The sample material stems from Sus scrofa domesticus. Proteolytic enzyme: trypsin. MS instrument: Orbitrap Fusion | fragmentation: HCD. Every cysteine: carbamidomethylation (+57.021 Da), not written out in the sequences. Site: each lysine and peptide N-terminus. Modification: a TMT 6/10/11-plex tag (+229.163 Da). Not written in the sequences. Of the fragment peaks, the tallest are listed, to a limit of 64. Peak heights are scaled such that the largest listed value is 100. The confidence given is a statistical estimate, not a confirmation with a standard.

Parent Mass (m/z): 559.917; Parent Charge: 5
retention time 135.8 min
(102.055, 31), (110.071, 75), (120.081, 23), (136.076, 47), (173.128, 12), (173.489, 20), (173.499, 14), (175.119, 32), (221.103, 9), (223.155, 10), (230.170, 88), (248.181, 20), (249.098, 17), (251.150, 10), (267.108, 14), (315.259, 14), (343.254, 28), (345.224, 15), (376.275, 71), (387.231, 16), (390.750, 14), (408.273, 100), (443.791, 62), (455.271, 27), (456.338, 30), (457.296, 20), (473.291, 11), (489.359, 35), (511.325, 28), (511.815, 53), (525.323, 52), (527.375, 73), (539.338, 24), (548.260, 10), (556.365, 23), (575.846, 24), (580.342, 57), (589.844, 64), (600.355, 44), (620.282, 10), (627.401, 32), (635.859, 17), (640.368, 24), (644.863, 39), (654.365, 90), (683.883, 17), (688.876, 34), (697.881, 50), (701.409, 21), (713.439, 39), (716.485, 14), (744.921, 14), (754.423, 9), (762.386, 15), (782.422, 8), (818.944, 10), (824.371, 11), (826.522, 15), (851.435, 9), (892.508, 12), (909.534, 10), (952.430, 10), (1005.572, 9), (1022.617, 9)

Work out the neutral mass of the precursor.
The calculation (m/z − 1.00728) × 5 returns 2794.549 Da.

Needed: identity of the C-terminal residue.
Arginine, i.e. R.

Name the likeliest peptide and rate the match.
LKN[+0.9840]AYEESLEHLETFKR, secure, 99%

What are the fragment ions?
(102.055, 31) Imm-E, (110.071, 75) Imm-H, (120.081, 23) Imm-F, (136.076, 47) Imm-Y, (173.128, 12) ?, (173.489, 20) ?, (173.499, 14) ?, (175.119, 32) y1, (221.103, 9) ?, (223.155, 10) int(HL-28), (230.170, 88) tag ion, (248.181, 20) ?, (249.098, 17) int(EH-18), (251.150, 10) int(HL), (267.108, 14) int(EH), (315.259, 14) a1, (343.254, 28) b1, (345.224, 15) ?, (376.275, 71) ?, (387.231, 16) y7^3, (390.750, 14) y4^2, (408.273, 100) b3^2, (443.791, 62) b4^2, (455.271, 27) y5^2, (456.338, 30) ?, (457.296, 20) ?, (473.291, 11) int(KN[+0.9840]), (489.359, 35) ?, (511.325, 28) ?, (511.815, 53) y6^2, (525.323, 52) b5^2, (527.375, 73) ?, (539.338, 24) ?, (548.260, 10) ?, (556.365, 23) ?, (575.846, 24) ?, (580.342, 57) y7^2, (589.844, 64) b6^2, (600.355, 44) ?, (620.282, 10) ?, (627.401, 32) ?, (635.859, 17) y8-18^2, (640.368, 24) ?, (644.863, 39) y8^2, (654.365, 90) b7^2, (683.883, 17) ?, (688.876, 34) b8-18^2, (697.881, 50) b8^2, (701.409, 21) y9^2, (713.439, 39) ?, (716.485, 14) ?, (744.921, 14) y10^2, (754.423, 9) b9^2, (762.386, 15) ?, (782.422, 8) ?, (818.944, 10) b10^2, (824.371, 11) ?, (826.522, 15) ?, (851.435, 9) ?, (892.508, 12) y5-17, (909.534, 10) y5, (952.430, 10) ?, (1005.572, 9) ?, (1022.617, 9) y6

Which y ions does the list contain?
y1, y4, y5, y6, y7, y8, y9 and y10.

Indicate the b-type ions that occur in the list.
b1, b3, b4, b5, b6, b7, b8, b9 and b10.